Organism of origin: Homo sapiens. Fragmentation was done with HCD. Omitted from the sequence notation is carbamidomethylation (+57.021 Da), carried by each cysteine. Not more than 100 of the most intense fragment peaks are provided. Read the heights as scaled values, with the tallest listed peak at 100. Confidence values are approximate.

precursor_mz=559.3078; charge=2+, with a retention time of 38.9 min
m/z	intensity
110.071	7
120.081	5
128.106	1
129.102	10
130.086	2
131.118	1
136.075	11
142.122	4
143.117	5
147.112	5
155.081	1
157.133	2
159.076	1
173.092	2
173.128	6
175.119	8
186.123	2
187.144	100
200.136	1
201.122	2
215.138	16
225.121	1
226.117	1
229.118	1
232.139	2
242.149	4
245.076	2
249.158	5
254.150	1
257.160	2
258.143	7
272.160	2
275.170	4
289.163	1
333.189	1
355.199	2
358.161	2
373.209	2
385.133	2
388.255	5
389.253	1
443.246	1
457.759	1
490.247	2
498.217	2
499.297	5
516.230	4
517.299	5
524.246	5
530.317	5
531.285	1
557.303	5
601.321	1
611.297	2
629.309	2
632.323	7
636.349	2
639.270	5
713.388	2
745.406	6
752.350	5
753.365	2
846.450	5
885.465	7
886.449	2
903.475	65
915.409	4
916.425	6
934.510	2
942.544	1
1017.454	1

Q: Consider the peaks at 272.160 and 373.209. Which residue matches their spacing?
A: With a residue mass of 101.048, threonine (T) matches the gap of 101.049.

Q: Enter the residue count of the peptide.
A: Residues: 10.

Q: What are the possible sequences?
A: TIGTIDEIQK (confidence 99%)

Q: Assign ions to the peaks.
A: y1+ (147.112), y2+ (275.170), y3+ (388.255), y4+ (517.299), y5+ (632.323), y6+ (745.406), y7+ (846.450), y8+ (903.475), b2+ (215.138), b3+ (272.160), b4+ (373.209), b6+ (601.321), y1-H2O+ (129.102), y1-NH3+ (130.086), y2-H2O+ (257.160), y2-NH3+ (258.143), y8-H2O+ (885.465), y8-NH3+ (886.449), b3-H2O+ (254.150), b4-H2O+ (355.199), a2+ (187.144), internal GT (159.076), internal ID-CO (201.122), internal ID (229.118), internal IQ (242.149), internal DE (245.076), internal IDE (358.161)

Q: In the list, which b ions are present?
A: b2, b3, b4 and b6.

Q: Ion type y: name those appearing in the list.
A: y1, y2, y3, y4, y5, y6, y7 and y8.